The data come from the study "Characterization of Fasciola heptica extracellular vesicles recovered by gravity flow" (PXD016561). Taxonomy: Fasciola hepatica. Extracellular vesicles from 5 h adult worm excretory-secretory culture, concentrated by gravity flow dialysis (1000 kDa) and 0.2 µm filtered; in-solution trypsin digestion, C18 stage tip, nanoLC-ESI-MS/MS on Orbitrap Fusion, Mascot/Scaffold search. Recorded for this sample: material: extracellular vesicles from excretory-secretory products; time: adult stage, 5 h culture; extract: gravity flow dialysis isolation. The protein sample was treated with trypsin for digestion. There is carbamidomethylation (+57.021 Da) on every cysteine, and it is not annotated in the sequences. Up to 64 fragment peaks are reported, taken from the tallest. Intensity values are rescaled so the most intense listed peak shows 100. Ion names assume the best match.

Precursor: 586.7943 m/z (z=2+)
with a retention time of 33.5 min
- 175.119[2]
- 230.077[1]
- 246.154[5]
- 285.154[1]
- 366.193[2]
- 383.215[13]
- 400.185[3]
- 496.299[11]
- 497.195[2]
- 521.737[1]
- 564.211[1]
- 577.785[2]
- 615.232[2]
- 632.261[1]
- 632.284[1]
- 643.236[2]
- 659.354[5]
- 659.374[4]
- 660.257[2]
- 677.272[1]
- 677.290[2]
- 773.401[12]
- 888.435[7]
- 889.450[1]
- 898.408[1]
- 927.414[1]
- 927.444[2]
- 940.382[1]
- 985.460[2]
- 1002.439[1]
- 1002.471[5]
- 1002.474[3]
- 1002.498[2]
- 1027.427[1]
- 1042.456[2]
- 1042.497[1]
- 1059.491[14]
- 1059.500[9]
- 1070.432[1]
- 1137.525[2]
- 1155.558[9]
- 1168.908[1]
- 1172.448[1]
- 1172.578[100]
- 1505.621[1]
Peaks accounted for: 175.12 y1; 246.15 y2; 383.22 y3; 496.30 y4; 659.35 y5; 773.40 y6; 888.44 y7; 1002.47 y8; 1059.50 y9; 285.15 b3; 400.19 b4; 677.29 b6; 927.44 b8; 366.19 y3-NH3; 985.46 y8-NH3; 1042.46 y9-NH3; 521.74 y9-NH3++; 497.20 b5-NH3; 660.26 b6-NH3; 577.79 parent-H2O++; 1172.58 parent
Likeliest peptide: IGNDNYIHAR 99%
Elemental formula: C50H77N17O16
Monoisotopic mass: 1171.5734 Da
Explained intensity: 76%
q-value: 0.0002
Protein match: Stefin-1 (D915_009335, A0A2H1BVZ9)
Location: 60-69
Neutral mass: 1171.574 Da